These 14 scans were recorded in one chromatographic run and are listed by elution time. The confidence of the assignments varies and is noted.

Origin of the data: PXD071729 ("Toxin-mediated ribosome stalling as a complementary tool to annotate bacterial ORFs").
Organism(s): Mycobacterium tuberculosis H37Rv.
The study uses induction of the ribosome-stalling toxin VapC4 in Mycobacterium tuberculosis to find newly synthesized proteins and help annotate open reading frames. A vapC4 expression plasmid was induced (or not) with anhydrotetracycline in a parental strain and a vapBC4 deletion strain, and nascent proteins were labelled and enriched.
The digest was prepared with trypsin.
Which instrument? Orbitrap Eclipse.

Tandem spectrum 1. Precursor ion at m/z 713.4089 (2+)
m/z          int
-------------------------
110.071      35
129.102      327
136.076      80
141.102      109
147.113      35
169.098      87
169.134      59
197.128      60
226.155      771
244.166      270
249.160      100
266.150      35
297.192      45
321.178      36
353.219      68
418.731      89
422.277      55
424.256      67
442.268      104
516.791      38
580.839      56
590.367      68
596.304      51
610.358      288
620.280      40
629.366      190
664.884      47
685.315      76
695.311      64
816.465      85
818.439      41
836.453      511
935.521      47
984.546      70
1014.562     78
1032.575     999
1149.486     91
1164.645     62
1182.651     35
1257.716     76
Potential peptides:
1) PAPKPVPEPAPTPK - 99%
Assigned peaks: 147.113 y1 | 244.166 y2 | 442.268 y4 | 610.358 y6 | 836.453 y8 | 418.731 y8++ | 935.521 y9 | 1032.575 y10 | 516.791 y10++ | 580.839 y11++ | 1257.716 y12 | 629.366 y12++ | 664.884 y13++ | 169.098 b2 | 266.150 b3 | 590.367 b6 | 816.465 b8 | 984.546 b10 | 1182.651 b12 | 129.102 y1-H2O | 226.155 y2-H2O | 424.256 y4-H2O | 818.439 y8-H2O | 1014.562 y10-H2O | 1164.645 b12-H2O | 141.102 a2 | 169.134 internal PV-CO | 197.128 internal PV | 297.192 internal APK | 422.277 internal PKPV

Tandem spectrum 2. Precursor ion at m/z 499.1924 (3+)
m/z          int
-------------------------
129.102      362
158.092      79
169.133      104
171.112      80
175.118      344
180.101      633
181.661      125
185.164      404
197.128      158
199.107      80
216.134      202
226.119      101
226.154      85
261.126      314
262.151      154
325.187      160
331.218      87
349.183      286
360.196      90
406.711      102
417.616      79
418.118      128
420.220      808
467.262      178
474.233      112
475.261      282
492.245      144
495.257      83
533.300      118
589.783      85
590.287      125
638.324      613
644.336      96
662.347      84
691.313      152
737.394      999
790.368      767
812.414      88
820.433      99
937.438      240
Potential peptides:
1) DGHDAVADEIASSR plus an iron(III) ion in place of three protons (+52.911 Da), site not determined - 40%
Assigned peaks: 175.118 y1 | 262.151 y2 | 349.183 y3 | 420.220 y4 | 533.300 y5 | 662.347 y6 | 417.616 b8++ | 158.092 y1-NH3 | 644.336 y6-H2O

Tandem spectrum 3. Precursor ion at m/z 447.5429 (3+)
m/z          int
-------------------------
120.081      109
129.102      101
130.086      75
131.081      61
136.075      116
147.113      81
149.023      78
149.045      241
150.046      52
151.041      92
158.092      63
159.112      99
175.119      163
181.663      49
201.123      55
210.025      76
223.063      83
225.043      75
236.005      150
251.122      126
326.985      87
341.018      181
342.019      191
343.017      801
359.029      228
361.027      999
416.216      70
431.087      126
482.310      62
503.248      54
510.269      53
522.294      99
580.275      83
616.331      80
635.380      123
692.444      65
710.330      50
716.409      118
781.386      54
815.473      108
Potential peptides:
1) SVNAM(+15.99)LEAGW(+3.99)DK - 35%
Assigned peaks: 147.113 y1 | 580.275 y5 | 129.102 y1-H2O | 130.086 y1-NH3 | 159.112 a2

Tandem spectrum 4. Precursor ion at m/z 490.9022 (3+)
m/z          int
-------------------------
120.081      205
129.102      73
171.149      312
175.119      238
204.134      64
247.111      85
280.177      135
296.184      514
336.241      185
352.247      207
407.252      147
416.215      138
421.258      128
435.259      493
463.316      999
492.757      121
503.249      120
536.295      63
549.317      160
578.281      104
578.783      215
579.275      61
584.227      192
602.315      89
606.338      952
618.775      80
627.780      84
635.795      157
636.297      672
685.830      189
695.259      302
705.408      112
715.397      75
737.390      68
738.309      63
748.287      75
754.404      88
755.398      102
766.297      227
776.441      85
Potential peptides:
1) VVDGDGQAVGGAFVR and an aluminium ion in place of three protons (+23.958 Da), position not fixed by the fragments - 90%
Assigned peaks: 175.119 y1 | 421.258 y3 | 549.317 y5 | 606.338 y6 | 705.408 y7 | 776.441 y8 | 579.275 y12++ | 695.259 b7 | 766.297 b8 | 627.780 y13-H2O++ | 748.287 b8-H2O | 171.149 a2 | 120.081 imm(F)

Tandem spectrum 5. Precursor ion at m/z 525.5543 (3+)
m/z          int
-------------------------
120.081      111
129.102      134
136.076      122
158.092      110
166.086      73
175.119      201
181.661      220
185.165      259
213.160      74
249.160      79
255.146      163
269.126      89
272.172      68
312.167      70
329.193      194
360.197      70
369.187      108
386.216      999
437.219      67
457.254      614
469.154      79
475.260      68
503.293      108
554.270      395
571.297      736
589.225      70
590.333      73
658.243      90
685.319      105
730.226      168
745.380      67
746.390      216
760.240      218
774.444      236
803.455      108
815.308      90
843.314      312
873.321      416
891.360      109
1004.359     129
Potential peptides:
1) IVESYDLMNAGGPR and an iron(III) ion in place of three protons (+52.911 Da), position not fixed by the fragments - 90%
Assigned peaks: 175.119 y1 | 272.172 y2 | 329.193 y3 | 386.216 y4 | 457.254 y5 | 571.297 y6 | 213.160 b2 | 760.240 b6 | 873.321 b7 | 1004.359 b8 | 158.092 y1-NH3 | 255.146 y2-NH3 | 312.167 y3-NH3 | 369.187 y4-NH3 | 554.270 y6-NH3 | 185.165 a2 | 136.076 imm(Y)

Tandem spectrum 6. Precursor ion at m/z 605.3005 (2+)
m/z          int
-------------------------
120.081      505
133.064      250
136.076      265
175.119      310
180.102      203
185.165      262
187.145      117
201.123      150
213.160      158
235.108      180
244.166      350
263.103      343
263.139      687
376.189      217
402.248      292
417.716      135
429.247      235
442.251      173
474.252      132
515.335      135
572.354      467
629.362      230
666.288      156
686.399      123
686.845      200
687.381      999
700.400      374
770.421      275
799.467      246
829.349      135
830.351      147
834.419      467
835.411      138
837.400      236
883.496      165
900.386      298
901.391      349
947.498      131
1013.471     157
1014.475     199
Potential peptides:
1) FDLM(+15.99)N(+0.98)GIQVR - 99%
Assigned peaks: 175.119 y1 | 402.248 y3 | 515.335 y4 | 572.354 y5 | 687.381 y6 | 834.419 y7 | 417.716 y7++ | 947.498 y8 | 474.252 y8++ | 263.103 b2 | 376.189 b3 | 770.421 y7-CH4SO | 235.108 a2 | 120.081 imm(F)

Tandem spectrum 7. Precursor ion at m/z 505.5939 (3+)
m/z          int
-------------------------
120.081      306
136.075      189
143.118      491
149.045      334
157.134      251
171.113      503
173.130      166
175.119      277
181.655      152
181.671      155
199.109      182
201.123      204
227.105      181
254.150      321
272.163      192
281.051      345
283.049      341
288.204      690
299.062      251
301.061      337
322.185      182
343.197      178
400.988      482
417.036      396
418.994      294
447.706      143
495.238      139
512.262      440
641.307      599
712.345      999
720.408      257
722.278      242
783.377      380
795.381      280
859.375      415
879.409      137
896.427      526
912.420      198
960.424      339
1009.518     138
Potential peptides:
1) VALSALTM(+15.99)AEW(+3.99)FR - 90%
Assigned peaks: 175.119 y1 | 322.185 y2 | 512.262 y3 | 641.307 y4 | 712.345 y5 | 859.375 y6 | 960.424 y7 | 171.113 b2 | 495.238 y3-NH3 | 795.381 y6-CH4SO | 896.427 y7-CH4SO | 143.118 a2 | 343.197 internal ALSA | 120.081 imm(F)

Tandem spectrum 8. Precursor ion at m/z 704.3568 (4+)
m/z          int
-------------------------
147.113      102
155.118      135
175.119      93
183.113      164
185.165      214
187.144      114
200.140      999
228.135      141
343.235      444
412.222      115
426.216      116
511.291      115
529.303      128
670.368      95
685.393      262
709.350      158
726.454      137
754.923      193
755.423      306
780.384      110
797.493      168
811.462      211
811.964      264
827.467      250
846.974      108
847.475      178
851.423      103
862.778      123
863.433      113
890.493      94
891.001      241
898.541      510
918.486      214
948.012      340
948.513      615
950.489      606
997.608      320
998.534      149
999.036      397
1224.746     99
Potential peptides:
1) NLPAGHGLNAQTGVYEDLLAAGVADPVK + an aluminium ion in place of three protons (+23.958 Da) (site open) - 40%
Assigned peaks: 147.113 y1 | 343.235 y3 | 709.350 y7 | 780.384 y8 | 851.423 y9 | 426.216 y9++ | 228.135 b2 | 200.140 a2

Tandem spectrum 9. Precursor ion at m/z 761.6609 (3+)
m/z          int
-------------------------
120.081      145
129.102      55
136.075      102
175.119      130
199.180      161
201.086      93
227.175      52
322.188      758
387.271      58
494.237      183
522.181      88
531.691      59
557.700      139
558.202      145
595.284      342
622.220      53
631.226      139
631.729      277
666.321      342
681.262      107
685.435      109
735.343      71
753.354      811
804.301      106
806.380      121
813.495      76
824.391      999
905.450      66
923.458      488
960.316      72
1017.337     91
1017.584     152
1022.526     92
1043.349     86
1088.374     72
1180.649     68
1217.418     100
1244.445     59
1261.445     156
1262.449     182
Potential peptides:
1) LLDSSDEFTAEVVASATGDFR + an iron(III) ion in place of three protons (+52.911 Da) (site open) - 90%
Assigned peaks: 175.119 y1 | 322.188 y2 | 494.237 y4 | 595.284 y5 | 666.321 y6 | 753.354 y7 | 824.391 y8 | 923.458 y9 | 1022.526 y10 | 227.175 b2 | 960.316 b8 | 1261.445 b11 | 735.343 y7-H2O | 806.380 y8-H2O | 905.450 y9-H2O | 1043.349 b9-H2O | 199.180 a2 | 201.086 internal AE | 120.081 imm(F) | 1262.449 b11 isotope

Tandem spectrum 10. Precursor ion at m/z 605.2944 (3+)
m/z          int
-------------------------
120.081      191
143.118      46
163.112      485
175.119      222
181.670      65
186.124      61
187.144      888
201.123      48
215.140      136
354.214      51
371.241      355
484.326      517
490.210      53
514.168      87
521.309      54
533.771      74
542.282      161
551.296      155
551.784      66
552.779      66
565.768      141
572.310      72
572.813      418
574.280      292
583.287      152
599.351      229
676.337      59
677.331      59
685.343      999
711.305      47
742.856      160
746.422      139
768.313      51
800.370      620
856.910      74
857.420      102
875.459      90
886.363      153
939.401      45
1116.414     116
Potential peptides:
1) TLDDPFVEEFDLPVR with a sodium ion in place of a proton (+21.982 Da); the site is not settled - 90%
Assigned peaks: 175.119 y1 | 371.241 y3 | 186.124 y3++ | 484.326 y4 | 599.351 y5 | 746.422 y6 | 875.459 y7 | 742.856 y12++ | 800.370 y13++ | 856.910 y14++ | 215.140 b2 | 939.401 b8 | 354.214 y3-NH3 | 187.144 a2 | 120.081 imm(F)

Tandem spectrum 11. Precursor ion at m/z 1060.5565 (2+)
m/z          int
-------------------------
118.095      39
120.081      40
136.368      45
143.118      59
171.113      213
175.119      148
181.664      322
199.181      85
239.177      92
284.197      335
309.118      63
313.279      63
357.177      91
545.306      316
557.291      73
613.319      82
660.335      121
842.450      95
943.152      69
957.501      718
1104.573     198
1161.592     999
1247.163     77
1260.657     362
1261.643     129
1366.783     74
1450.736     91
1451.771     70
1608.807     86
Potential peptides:
1) VALIDGTW(+3.99)VGFPTVDQIER - 90%
Assigned peaks: 175.119 y1 | 545.306 y4 | 660.335 y5 | 957.501 y8 | 1104.573 y9 | 1161.592 y10 | 1450.736 y12 | 1608.807 y14 | 171.113 b2 | 284.197 b3 | 1260.657 b12 | 842.450 b8-H2O | 143.118 a2 | 357.177 internal DQI | 120.081 imm(F)

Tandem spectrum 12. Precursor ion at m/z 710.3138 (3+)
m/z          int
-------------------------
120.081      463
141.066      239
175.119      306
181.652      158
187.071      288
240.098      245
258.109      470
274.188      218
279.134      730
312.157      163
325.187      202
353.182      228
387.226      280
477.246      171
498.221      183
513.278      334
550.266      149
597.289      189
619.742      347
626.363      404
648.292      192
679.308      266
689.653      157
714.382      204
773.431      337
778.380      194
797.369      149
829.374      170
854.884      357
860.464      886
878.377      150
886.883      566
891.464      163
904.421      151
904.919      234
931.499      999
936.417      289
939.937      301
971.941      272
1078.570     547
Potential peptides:
1) ADAVDDEELLELVEM(+15.99)EVR with a calcium ion in place of two protons (+37.947 Da); the site is not settled - 90%
Assigned peaks: 175.119 y1 | 274.188 y2 | 550.266 y4 | 679.308 y5 | 778.380 y6 | 891.464 y7 | 829.374 y13++ | 886.883 y14++ | 936.417 y15++ | 971.941 y16++ | 648.292 y16+++ | 187.071 b2 | 258.109 b3 | 714.382 y6-CH4SO | 797.369 y13-CH4SO++ | 854.884 y14-CH4SO++ | 878.377 y14-NH3++ | 904.421 y15-CH4SO++ | 939.937 y16-CH4SO++ | 240.098 b3-H2O | 904.919 y15-CH4SO++ isotope

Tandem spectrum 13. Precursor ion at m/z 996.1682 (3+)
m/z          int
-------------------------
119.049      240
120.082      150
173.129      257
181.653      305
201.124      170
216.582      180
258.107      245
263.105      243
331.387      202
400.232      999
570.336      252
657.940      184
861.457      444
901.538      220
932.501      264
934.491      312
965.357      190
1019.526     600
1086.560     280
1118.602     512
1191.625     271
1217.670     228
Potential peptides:
1) EQVMLKEEVGPDDIADVVSAW(+3.99)TGIPAGR - 40%
Assigned peaks: 400.232 y4 | 570.336 y6 | 861.457 y8 | 932.501 y9 | 1019.526 y10 | 1118.602 y11 | 1217.670 y12 | 258.107 b2 | 1086.560 b9

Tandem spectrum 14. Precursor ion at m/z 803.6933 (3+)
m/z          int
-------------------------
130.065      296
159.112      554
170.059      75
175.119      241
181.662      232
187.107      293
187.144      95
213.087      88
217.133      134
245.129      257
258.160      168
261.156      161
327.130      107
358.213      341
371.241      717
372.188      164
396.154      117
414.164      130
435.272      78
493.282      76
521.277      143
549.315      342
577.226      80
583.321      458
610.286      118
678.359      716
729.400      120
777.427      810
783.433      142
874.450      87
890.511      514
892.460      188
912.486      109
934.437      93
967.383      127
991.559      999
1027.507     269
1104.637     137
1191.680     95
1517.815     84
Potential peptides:
1) WVASVEELMNAVDESIPDPVR with an iron(III) ion in place of three protons (+52.911 Da); the site is not settled - 40%
Assigned peaks: 175.119 y1 | 371.241 y3 | 583.321 y5 | 783.433 y7 | 912.486 y8 | 1027.507 y9 | 967.383 b8 | 258.160 a2